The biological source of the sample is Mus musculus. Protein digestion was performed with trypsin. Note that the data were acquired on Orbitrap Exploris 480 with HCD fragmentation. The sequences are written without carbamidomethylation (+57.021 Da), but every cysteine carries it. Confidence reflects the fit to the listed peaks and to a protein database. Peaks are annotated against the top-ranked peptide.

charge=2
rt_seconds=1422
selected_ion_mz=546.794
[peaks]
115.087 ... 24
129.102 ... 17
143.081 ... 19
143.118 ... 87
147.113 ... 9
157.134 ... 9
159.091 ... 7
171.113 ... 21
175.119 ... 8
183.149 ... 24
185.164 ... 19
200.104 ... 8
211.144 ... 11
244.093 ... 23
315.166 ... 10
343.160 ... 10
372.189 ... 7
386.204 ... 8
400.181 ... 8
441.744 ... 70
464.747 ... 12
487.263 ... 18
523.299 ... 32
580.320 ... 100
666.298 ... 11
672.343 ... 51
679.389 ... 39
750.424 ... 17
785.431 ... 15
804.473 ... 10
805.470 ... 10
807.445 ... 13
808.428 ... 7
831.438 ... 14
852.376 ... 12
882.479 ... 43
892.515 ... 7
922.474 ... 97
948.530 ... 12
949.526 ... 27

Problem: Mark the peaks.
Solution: y1+ +R 175.119 | y5+ 523.299 | y6+ +G 580.320 | y7+ +V 679.389 | y8+ +A 750.424 | y9+ +G 807.445 | y10+ +N[Deamidated] 922.474 | b2+ +GI 171.113 | b4+ +N[Deamidated]G 343.160 | a2+ 143.118 | a4+ 315.166 | int. N[Deamidated]GA 244.093

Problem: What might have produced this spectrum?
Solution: GIN[Deamidated]GAVGPPGPR
Probability: 99%
Lower-ranked matches: none found